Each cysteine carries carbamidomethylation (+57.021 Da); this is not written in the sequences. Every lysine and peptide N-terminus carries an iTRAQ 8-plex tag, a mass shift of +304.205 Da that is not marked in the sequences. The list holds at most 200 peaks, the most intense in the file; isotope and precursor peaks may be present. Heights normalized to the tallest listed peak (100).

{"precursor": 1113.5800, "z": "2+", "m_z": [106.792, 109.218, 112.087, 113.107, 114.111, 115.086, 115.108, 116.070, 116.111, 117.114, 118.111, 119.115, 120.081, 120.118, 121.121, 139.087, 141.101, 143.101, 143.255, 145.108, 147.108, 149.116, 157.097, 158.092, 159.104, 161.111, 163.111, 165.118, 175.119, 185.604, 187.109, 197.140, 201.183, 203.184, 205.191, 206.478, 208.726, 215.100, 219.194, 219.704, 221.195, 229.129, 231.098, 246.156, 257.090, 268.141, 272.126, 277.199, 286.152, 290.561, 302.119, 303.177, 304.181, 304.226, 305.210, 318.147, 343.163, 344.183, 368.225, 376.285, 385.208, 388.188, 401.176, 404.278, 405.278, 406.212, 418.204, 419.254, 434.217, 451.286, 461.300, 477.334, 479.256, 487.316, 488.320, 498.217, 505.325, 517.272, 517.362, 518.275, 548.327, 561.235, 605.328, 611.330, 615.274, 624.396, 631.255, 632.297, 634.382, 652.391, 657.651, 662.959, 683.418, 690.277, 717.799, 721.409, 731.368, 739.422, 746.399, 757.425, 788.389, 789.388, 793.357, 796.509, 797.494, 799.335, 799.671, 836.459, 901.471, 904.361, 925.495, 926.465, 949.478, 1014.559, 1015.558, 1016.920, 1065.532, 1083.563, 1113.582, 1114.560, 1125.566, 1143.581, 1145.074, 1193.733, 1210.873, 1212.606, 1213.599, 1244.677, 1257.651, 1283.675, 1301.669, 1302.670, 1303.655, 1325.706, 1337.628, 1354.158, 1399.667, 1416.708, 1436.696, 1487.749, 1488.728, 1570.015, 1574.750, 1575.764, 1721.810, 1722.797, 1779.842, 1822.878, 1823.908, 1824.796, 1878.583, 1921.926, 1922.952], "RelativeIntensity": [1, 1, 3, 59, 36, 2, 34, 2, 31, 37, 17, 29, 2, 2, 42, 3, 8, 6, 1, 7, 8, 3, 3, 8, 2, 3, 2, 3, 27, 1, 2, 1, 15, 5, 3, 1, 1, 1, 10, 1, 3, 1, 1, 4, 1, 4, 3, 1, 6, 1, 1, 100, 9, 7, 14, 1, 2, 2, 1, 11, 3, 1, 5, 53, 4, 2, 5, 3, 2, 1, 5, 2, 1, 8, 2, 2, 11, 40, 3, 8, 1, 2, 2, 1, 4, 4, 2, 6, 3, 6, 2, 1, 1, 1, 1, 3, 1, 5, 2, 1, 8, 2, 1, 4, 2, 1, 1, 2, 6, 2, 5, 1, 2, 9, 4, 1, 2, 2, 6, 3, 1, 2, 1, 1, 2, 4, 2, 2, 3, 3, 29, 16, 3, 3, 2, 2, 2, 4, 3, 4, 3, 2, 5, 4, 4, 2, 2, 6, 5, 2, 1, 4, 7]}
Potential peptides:
1. VTFSADGTQ[+0.9840]LLGVDVDGAR: near certain, 99%
Modifications: deamidation on Q9 | Calculated monoisotopic mass: 2225.1482 Da | Error: -1.3 ppm | Explained intensity: 77% | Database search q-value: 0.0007 | Observed mass: 2225.145 Da | Order not fixed by the main ion series: G7-T8
Peak annotations: y3 303.177, tag reporter 113.107, b1 404.278, tag reporter 121.121, y5 517.272, tag reporter 117.114, tag reporter 114.111, tag reporter 115.108, tag reporter 116.111, y13 1301.669, tag reporter 119.115, y1 175.119, tag reporter 118.111, y13 iso1 1302.670, whole tag 305.210, b2 505.325, a1 376.285, y3 iso1 304.181, y10 1014.559, y8 788.389, y5 iso1 518.275, b2-H2O 487.316, y1-NH3 158.092, precursor++ 1113.582, y9 901.471, y6 632.297, b3 652.391, y18 1822.878, y3-NH3 286.152, y16 1574.750, b6 925.495, y4 418.204, b4 739.422, y4-NH3 401.176, a3 624.396, y15 1487.749, y10 iso1 1015.558, b9 1212.606, y14 1416.708, y17 1721.810, b1 iso1 405.278, y16 iso1 1575.764, y6-NH3 615.274, y2 246.156, b3-H2O 634.382, y13-H2O 1283.675, internal-LGVD 385.208, internal-GV 157.097, immonium R-NH3 112.087, internal-GVD 272.126, b4-H2O 721.409, b10 1325.706, b9 iso1 1213.599, b8 1083.563, y14-NH3 1399.667, internal-TQ[+0.9840]L 344.183, y8 iso1 789.388, b2-H2O iso1 488.320, tag reporter 120.118, a2 477.334, internal-VDGA 343.163, y7 731.368, y2-NH3 229.129, internal-TQ[+0.9840] 231.098

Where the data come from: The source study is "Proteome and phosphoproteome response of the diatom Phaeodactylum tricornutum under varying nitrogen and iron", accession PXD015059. Origin (species): Phaeodactylum tricornutum. Sample details: material: cells. Peptides were generated by digestion with trypsin. Recorded on LTQ Orbitrap Velos.